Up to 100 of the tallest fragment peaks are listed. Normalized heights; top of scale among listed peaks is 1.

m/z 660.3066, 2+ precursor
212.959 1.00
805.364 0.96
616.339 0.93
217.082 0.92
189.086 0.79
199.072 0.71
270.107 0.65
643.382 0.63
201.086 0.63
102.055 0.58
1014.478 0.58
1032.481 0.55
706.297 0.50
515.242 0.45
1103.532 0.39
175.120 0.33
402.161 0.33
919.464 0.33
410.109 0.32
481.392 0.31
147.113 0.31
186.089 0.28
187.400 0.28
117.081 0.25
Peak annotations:
y6: 706.297
y7: 805.364
y9: 1032.481
y10: 1103.532
b2: 217.082
b4: 402.161
b5: 515.242
b9: 1014.478
y2-18: 201.086
b2-18: 199.072
b3-18: 270.107
a2: 189.086
immonium E: 102.055
Match: DTANLVREDSEA
Probability correct: 0.99
Lower-ranked matches: none in contention
Modifications: none | Formula: C52H86N16O24 | Precursor mass error: -1.1 ppm | Backbone bonds with an ion: 6 of 11 | Source protein: Low-density lipoprotein receptor-related protein 2 (LRP2, F1N6H1) | Residues: 4638-4649 | Organism: Bos taurus | Observed mass: 1318.599 Da | Order not shown by the fragments: D1-T2, R7-D9, S10-A12

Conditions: The sample was sourced from Bos taurus. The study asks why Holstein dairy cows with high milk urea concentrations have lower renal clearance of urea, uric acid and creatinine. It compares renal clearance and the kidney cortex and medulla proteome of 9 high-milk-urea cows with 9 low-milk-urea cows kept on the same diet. Recorded for this sample: strain: German Holstein; material: kidney cortex and medulla; medium: total mixed ration, 15% crude protein. The enzyme used for digestion was trypsin. Instrument of acquisition: Q Exactive HF.